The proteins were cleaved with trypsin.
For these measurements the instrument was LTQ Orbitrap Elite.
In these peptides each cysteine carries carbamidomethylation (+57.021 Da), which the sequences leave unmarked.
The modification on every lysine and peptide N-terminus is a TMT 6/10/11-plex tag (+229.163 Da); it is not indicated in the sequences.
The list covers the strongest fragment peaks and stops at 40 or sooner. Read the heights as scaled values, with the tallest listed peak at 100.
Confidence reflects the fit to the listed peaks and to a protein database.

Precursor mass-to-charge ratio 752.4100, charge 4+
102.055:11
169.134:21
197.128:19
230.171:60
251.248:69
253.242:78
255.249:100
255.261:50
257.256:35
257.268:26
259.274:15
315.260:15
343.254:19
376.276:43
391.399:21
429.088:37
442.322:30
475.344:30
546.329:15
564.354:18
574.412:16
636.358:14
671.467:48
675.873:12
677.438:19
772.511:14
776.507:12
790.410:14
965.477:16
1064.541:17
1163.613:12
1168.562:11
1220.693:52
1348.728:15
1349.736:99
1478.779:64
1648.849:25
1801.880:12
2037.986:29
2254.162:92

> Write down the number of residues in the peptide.
20 residues long.

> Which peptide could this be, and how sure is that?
{"KFEEVEEETSEQDPVTPVVK": "99%"}

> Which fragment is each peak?
m/z 102.06: Imm-E
m/z 230.17: tag ion
m/z 376.28: y1
m/z 475.34: y2
m/z 546.33: b5(2+)
m/z 574.41: y3
m/z 671.47: y4
m/z 772.51: y5
m/z 790.41: b9(2+)
m/z 1220.69: b6
m/z 1349.74: b7
m/z 1478.78: b8
m/z 1648.85: b10-18

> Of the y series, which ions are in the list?
y1, y2, y3, y4 and y5.